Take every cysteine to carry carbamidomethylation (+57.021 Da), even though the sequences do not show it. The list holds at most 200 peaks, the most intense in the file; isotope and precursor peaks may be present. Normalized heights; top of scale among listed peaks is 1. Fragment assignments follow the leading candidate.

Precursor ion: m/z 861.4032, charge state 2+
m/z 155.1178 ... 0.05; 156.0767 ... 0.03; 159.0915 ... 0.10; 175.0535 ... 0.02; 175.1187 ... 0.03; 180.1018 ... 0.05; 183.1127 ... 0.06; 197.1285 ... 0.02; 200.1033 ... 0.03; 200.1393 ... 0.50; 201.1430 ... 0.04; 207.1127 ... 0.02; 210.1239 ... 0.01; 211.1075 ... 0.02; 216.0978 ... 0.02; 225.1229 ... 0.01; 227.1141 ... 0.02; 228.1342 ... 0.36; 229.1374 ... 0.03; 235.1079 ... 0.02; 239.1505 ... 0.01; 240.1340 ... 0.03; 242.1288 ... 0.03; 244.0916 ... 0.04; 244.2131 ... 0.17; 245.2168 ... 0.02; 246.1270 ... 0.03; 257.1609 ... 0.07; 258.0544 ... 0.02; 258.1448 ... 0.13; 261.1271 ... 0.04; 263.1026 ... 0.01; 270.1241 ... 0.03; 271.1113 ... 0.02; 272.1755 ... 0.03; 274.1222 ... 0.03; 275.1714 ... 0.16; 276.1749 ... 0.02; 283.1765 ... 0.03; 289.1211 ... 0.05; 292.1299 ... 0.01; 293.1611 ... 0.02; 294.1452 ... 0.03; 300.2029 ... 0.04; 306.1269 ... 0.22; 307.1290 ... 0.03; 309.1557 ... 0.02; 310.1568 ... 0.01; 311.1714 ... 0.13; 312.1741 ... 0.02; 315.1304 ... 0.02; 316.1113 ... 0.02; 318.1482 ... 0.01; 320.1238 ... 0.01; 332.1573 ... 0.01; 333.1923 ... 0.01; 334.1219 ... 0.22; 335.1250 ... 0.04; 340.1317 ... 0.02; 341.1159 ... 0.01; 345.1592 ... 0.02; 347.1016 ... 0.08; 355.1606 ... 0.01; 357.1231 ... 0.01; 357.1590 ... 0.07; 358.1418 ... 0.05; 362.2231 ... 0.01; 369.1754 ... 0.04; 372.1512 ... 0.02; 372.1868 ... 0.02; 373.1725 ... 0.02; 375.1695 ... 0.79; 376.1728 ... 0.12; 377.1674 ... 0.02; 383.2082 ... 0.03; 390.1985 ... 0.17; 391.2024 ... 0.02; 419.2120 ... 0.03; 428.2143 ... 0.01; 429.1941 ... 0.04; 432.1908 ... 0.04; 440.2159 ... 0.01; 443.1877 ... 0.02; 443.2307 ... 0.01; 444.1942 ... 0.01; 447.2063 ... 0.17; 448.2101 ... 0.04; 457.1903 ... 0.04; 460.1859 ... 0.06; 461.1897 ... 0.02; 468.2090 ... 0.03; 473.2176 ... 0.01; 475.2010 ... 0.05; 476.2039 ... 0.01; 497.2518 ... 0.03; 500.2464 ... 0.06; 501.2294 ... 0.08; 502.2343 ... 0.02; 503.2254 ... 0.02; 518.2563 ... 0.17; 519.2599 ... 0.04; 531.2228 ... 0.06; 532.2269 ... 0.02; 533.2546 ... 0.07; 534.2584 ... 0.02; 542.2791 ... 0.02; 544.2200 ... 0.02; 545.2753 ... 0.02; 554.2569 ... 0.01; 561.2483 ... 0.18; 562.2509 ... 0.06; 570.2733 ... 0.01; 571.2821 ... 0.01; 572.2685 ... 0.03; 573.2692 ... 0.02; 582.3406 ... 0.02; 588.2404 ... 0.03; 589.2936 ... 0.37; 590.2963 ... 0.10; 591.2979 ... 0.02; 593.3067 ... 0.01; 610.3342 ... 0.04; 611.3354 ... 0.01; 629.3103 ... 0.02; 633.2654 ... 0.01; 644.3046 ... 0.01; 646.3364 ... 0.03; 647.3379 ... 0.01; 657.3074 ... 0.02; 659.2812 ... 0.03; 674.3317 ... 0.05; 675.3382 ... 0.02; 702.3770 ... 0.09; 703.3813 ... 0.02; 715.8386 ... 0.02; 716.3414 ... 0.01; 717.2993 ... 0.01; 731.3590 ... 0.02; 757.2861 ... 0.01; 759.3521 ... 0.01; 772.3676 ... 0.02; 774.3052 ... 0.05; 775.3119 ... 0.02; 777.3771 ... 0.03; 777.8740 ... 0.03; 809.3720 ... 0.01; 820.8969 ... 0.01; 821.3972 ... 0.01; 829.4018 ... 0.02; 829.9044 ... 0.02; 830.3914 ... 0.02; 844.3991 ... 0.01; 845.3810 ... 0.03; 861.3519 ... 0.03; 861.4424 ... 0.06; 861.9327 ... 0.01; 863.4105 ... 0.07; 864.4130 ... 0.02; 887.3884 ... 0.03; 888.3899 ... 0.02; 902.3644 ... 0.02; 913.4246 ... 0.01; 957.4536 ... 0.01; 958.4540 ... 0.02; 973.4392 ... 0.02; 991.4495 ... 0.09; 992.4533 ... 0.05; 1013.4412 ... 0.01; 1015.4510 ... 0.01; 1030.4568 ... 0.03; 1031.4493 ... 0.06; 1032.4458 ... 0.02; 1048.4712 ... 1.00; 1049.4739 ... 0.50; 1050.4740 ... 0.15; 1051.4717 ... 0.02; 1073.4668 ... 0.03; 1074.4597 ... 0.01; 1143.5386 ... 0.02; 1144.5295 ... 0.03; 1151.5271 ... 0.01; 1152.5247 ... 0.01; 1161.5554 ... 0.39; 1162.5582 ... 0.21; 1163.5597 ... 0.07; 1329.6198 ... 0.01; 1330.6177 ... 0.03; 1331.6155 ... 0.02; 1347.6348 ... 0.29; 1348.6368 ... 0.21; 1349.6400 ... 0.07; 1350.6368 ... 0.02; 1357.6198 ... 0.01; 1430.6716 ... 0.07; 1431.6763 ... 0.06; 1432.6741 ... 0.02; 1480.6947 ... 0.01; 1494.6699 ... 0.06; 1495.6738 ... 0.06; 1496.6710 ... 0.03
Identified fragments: y2 (275.1714), y3 (390.1985), y4 (518.2563), y5 (589.2936), y6 (702.3770), y8 (991.4495), y9 (1048.4712), y10 (1161.5554), y11 (1347.6348), y12 (1494.6699), b2 (228.1342), b3 (375.1695), b4 (561.2483), b5 (674.3317), b6 (731.3590), y2-H2O (257.1609), y2-NH3 (258.1448), y3-H2O (372.1868), y3-NH3 (373.1725), y4-H2O (500.2464), y4-NH3 (501.2294), y5-H2O (571.2821), y5-NH3 (572.2685), y7-H2O (844.3991), y7-NH3 (845.3810), y8-H2O (973.4392), y9-H2O (1030.4568), y9-NH3 (1031.4493), y10-H2O (1143.5386), y10-NH3 (1144.5295), y11-H2O (1329.6198), y11-NH3 (1330.6177), y12-CH4SO (1430.6716), b2-H2O (210.1239), b2-NH3 (211.1075), b3-CH4SO (311.1714), b3-H2O (357.1590), b3-NH3 (358.1418), b4-CH4SO (497.2518), b4-NH3 (544.2200), b5-CH4SO (610.3342), b5-NH3 (657.3074), a2 (200.1393), a4 (533.2546), a5 (646.3364), prec-CH4SO++ (829.4018), internal AQ (200.1033), internal QD-CO (216.0978), internal QD (244.0916), internal CI-CO (246.1270), internal IM[+15.9949] (261.1271), internal CI (274.1222), internal M[+15.9949]W-CO (306.1269), internal AQD (315.1304), internal M[+15.9949]W (334.1219), internal CIA (345.1592), internal GEC (347.1016), internal QDQ (372.1512), internal IAQD (428.2143), internal AQDQ (443.1877), internal IM[+15.9949]W (447.2063), internal IGEC (460.1859), internal CIAQ (473.2176), immonium W (159.0915), a2 isotope (201.1430), b2 isotope (229.1374), y2 isotope (276.1749), internal M[+15.9949]W-CO isotope (307.1290), b3-CH4SO isotope (312.1741), internal M[+15.9949]W isotope (335.1250), b3 isotope (376.1728), y3 isotope (391.2024), internal IM[+15.9949]W isotope (448.2101), internal IGEC isotope (461.1897), y4-NH3 isotope (502.2343), y4 isotope (519.2599), a4 isotope (534.2584), b4 isotope (562.2509), y5-NH3 isotope (573.2692), y5 isotope (590.2963), y5 2nd isotope (591.2979), b5-CH4SO isotope (611.3354), a5 isotope (647.3379), b5 isotope (675.3382), y6 isotope (703.3813), prec-CH4SO++ isotope (829.9044), y8 isotope (992.4533), y9-NH3 isotope (1032.4458), y9 isotope (1049.4739), y9 2nd isotope (1050.4740), y9 3rd isotope (1051.4717), y10 isotope (1162.5582), y10 2nd isotope (1163.5597), y11-NH3 isotope (1331.6155), y11 isotope (1348.6368), y11 2nd isotope (1349.6400), y11 3rd isotope (1350.6368), y12-CH4SO isotope (1431.6763), y12-CH4SO 2nd isotope (1432.6741), y12 isotope (1495.6738), y12 2nd isotope (1496.6710)
Interpretation: NIM[+15.9949]WIGECIAQDQK
How sure: 0.99
PTMs: oxidation on M3; Theoretical neutral mass: 1720.7913 Da; Error: +0.3 ppm; Share of listed intensity explained: 79%; Backbone bonds with an ion: 10 of 13; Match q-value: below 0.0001; From protein: V-type proton ATPase subunit (EHI_106350, C4M399); Residues: 328-341; Neutral mass: 1720.792 Da

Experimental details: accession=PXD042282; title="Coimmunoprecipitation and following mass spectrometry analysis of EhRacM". Sample source (organism): Entamoeba histolytica HM-1:IMSS. Digestion: trypsin. Acquired on Orbitrap Fusion Lumos.